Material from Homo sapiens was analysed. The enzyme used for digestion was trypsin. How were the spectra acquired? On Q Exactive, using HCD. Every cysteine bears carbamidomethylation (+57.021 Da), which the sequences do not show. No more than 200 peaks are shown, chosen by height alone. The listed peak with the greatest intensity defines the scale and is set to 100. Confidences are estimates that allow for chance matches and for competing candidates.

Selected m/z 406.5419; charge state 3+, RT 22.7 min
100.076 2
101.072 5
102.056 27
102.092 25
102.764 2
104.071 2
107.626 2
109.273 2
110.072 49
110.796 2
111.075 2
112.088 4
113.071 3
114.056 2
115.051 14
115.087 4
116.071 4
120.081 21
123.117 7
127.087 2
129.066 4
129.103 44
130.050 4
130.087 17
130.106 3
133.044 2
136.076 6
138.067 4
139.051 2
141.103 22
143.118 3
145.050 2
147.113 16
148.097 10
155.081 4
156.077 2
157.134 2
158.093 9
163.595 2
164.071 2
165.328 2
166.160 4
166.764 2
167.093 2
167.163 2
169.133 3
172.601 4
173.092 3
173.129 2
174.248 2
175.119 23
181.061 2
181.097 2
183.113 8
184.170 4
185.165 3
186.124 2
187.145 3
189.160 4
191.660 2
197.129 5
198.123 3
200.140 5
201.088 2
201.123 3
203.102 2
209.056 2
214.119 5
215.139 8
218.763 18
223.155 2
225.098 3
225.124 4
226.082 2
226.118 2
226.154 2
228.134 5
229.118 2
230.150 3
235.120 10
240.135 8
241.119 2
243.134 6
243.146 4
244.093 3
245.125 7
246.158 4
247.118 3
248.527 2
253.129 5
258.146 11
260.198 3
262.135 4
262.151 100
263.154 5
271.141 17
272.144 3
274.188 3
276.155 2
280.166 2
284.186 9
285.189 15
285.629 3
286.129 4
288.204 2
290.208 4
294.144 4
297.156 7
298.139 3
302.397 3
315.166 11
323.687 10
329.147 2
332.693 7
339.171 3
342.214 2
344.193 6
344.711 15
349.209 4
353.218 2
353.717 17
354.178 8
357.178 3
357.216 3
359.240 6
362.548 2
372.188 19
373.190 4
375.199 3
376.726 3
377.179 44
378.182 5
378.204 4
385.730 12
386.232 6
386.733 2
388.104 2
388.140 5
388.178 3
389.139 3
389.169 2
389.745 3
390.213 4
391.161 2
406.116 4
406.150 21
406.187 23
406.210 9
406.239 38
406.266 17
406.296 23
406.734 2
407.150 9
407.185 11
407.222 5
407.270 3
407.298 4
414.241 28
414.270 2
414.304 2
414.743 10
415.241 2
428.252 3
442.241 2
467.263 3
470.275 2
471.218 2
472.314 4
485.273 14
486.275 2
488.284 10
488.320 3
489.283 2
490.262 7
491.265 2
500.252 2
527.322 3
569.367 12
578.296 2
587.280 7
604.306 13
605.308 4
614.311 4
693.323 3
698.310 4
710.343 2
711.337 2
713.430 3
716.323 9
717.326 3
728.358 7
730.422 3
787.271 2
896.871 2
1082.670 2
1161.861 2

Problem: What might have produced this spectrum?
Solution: {"K(gg)ELENLDSR": "99%"}

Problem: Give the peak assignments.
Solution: 102.056 -> imm(E), 112.088 -> imm(R-NH3), 158.093 -> y1-NH3+, 175.119 -> y1+, 245.125 -> y2-NH3+, 262.151 -> y2+, 263.154 -> y2+ isotope, 294.144 -> y5-NH3++, 344.193 -> a2+, 354.178 -> b2-H2O+, 357.178 -> internal LEN, 372.188 -> b2+, 373.190 -> b2+ isotope, 377.179 -> y3+, 378.182 -> y3+ isotope, 467.263 -> b3-H2O+, 485.273 -> b3+, 486.275 -> b3+ isotope, 490.262 -> y4+, 491.265 -> y4+ isotope, 587.280 -> y5-NH3+, 604.306 -> y5+, 605.308 -> y5+ isotope, 614.311 -> b4+, 710.343 -> b5-H2O+, 711.337 -> b5-NH3+, 716.323 -> y6-NH3+, 717.326 -> y6-NH3+ isotope, 728.358 -> b5+

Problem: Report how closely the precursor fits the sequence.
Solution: Taking 406.5422 as the calculated m/z, the error equals -0.7 ppm.